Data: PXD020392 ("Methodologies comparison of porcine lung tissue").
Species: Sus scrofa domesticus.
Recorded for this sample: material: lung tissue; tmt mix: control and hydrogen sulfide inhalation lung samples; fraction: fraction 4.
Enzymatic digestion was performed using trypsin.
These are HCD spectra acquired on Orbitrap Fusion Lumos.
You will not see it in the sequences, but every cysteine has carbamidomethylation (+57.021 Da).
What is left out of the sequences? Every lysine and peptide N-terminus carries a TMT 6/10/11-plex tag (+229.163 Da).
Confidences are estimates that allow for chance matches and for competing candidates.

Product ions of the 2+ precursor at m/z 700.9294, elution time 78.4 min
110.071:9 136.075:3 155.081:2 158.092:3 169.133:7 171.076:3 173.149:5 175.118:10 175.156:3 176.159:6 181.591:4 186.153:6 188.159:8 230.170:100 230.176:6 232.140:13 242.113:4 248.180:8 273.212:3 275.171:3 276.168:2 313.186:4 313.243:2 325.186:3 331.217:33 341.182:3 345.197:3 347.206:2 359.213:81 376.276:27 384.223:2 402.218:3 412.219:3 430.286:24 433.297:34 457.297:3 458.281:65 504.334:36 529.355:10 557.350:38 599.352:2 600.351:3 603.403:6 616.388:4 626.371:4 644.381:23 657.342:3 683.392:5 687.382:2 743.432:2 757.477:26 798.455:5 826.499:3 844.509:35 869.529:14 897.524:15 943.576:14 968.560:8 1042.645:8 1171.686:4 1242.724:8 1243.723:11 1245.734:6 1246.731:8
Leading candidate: EVVSGPVAGK
Match confidence: 0.99
Modified residues: only the fixed ones | Elemental formula: C57[13C]8H111N13[15N]2O18 | Monoisotopic mass: 1399.8441 Da | Matched intensity: 78% | Cleavages seen: 8 of 9 | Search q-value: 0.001 | Measured neutral mass: 1399.844 Da
Fragment assignments: 376.276 [y1] | 433.297 [y2] | 504.334 [y3] | 603.403 [y4] | 757.477 [y6] | 844.509 [y7] | 943.576 [y8] | 1042.645 [y9] | 359.213 [b1] | 458.281 [b2] | 557.350 [b3] | 644.381 [b4] | 798.455 [b6] | 897.524 [b7] | 968.560 [b8] | 826.499 [y7-H2O] | 626.371 [b4-H2O] | 683.392 [b5-H2O] | 331.217 [a1] | 430.286 [a2] | 529.355 [a3] | 616.388 [a4] | 869.529 [a7] | 155.081 [int(GP)] | 242.113 [int(SGP)] | 325.186 [int(GPVA)] | 341.182 [int(VSGP)] | 230.170 [intact tag]